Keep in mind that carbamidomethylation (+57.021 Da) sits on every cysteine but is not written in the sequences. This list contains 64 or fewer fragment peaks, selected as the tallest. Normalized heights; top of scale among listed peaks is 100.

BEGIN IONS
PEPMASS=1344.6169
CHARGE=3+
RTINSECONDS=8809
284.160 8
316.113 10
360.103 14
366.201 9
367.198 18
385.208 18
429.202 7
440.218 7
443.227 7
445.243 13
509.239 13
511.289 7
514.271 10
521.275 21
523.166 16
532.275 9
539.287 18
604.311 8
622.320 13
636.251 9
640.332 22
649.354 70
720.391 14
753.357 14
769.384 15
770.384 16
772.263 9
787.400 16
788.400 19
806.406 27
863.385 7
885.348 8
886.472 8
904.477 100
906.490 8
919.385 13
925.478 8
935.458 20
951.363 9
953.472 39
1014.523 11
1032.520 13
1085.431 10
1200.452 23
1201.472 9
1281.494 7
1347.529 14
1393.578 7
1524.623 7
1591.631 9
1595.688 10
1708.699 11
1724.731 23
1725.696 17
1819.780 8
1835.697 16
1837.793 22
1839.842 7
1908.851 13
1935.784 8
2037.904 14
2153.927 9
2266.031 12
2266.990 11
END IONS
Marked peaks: 366.201 [y3 +TFV] | 649.354 [y6 +PSV] | 720.391 [y7 +A] | 904.477 [y9 +PS] | 445.243 [b4] | 806.406 [b7 +PTY] | 953.472 [b8 +F] | 1595.688 [b14] | 1724.731 [b15 +E] | 1908.851 [b17 +LA] | 2037.904 [b18 +E] | 886.472 [y9-18] | 1014.523 [y10-18] | 788.400 [b7-18] | 935.458 [b8-18] | 925.478 [a8] | 284.160 [internal PSV] | 316.113 [internal AED] | 360.103 [internal DED] | 385.208 [internal PSVT] | 443.227 [internal PFPT] | 509.239 [internal FPTY] | 523.166 [internal YDED] | 532.275 [internal PSVTF] | 753.357 [internal PFPTYF]
What it could be:
#1 SLPFPTYFPDGDEEELAEDLYDEDVLQPSAPSVTFV - fairly high
Molecular formula: C184H263N37O65 | Bond coverage: 11 of 35 | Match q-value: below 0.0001

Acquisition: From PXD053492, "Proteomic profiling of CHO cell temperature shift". The sample was prepared from Cricetulus griseus. Proteins were cut into peptides with trypsin. Tandem mass spectra were obtained on Orbitrap Eclipse by means of HCD fragmentation.